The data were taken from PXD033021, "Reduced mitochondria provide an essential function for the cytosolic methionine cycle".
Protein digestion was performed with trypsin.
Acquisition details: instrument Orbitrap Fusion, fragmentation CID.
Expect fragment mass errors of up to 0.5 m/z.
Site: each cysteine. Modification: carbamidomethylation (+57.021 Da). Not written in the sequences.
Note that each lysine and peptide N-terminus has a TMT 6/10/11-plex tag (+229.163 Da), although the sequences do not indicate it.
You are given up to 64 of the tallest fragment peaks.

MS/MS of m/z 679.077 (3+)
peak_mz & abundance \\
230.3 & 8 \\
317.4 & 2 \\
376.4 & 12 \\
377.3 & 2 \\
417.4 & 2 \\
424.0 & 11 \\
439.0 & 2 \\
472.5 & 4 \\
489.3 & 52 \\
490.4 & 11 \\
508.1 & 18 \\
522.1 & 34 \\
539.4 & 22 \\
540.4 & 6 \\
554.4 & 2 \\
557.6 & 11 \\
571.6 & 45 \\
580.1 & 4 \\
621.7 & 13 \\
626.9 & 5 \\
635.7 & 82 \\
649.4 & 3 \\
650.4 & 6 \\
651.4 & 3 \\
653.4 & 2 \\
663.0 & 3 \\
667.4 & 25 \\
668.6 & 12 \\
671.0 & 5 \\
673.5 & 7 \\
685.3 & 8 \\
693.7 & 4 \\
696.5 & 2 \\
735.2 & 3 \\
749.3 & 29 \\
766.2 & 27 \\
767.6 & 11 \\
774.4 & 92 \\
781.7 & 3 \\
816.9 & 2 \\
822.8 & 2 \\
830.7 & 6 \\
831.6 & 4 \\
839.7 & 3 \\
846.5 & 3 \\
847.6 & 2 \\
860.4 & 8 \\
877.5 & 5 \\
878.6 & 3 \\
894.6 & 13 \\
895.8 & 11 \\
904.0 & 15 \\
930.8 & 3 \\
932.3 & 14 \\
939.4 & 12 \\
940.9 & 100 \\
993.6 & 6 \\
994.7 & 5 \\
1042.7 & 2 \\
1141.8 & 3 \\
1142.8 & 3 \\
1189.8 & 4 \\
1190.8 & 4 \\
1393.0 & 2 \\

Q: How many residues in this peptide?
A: Its length is 12 residues.

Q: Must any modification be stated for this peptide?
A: No, none to report.

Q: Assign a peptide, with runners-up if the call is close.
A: SGDKPVVQVQYK
Est. probability: 99%

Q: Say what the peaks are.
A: [(376.4, "y1 +K"), (539.4, "y2 +Y"), (667.4, "y3 +Q"), (894.6, "y5 +QV"), (993.6, "y6 +V"), (1189.8, "y8 +PV"), (774.4, "y9²⁺ +K"), (489.3, "b3 +SGD"), (846.5, "b4 +K"), (424.0, "b4²⁺"), (472.5, "b5²⁺ +P"), (1042.7, "b6 +V"), (522.1, "b6²⁺"), (1141.8, "b7 +V"), (571.6, "b7²⁺"), (635.7, "b8²⁺ +Q"), (685.3, "b9²⁺ +V"), (749.3, "b10²⁺ +Q"), (830.7, "b11²⁺ +Y"), (649.4, "y3-H2O"), (650.4, "y3-NH3"), (877.5, "y5-NH3"), (377.3, "y1 13C"), (490.4, "b3 13C"), (540.4, "y2 13C"), (651.4, "y3-NH3 13C"), (668.6, "y3 13C"), (847.6, "b4 13C"), (878.6, "y5-NH3 13C")]